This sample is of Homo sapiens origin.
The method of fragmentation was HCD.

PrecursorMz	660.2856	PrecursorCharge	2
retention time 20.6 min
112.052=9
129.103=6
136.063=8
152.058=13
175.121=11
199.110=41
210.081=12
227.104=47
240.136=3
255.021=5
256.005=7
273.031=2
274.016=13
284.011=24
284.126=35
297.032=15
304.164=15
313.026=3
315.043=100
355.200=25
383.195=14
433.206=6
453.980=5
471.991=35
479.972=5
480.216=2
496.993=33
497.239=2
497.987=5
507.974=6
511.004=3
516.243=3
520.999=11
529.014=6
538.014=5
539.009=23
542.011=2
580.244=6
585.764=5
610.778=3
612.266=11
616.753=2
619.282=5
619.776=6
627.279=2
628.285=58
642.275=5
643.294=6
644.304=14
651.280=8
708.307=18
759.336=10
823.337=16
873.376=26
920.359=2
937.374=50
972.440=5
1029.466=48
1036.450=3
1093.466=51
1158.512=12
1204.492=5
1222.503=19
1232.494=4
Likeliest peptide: PEGVNDQM(ox)EER - 99%
PTMs: oxidation on M8
Molecular formula: C51H82N16O23S
Calculated mass: 1318.5459 Da
Error: +8.1 ppm
Observed mass: 1318.557 Da
Order taken from the database: none
Explained peaks: 628.285 (precursor-64(2+)), 1093.466 (y9), 937.374 (y7), 1029.466 (y9-64), 227.104 (b2), 199.110 (a2), 284.126 (b3), 873.376 (y7-64), 355.200 (a4), 1222.503 (y10), 708.307 (y5), 823.337 (y6), 304.164 (y2), 383.195 (b4), 644.304 (y5-64), 1158.512 (y10-64), 175.121 (y1), 612.266 (b6), 759.336 (y6-64), 651.280 (precursor-18(2+)), 433.206 (y3), 580.244 (y4), 972.440 (y8-64), 1204.492 (y10-18), 516.243 (y4-64), 1036.450 (y8), 480.216 (b5-17), 497.239 (b5)